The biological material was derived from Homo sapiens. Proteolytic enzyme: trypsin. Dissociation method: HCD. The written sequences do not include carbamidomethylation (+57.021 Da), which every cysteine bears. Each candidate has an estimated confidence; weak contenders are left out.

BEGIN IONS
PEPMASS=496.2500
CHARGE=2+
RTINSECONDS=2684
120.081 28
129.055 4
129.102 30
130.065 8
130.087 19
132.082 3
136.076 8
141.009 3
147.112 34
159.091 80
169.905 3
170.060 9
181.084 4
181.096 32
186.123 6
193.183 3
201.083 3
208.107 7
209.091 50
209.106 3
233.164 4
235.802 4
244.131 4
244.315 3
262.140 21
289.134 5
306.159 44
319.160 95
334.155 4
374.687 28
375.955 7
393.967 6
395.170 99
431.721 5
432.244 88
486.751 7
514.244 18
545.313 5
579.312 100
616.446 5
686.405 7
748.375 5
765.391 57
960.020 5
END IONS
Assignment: Q[Deamidated]PWFLGDK (45%); else QPWFLGDK picked at isotope +1 (45%)
Protein: Glutathione S-transferase Mu 2 (GSTM2, P28161)
Precursor neutral mass: 990.485 Da
Matched peaks (top candidate):
147.11	y1
262.14	y2
319.16	y3
432.24	y4
579.31	y5
765.39	y6
431.72	y7 2+
129.10	y1-H2O
130.09	y1-NH3
244.13	y2-H2O
374.69	y6-NH3 2+
209.09	b2-H2O
395.17	b3-H2O
306.16	internal WF-CO
334.16	internal WF
120.08	Imm-F
159.09	Imm-W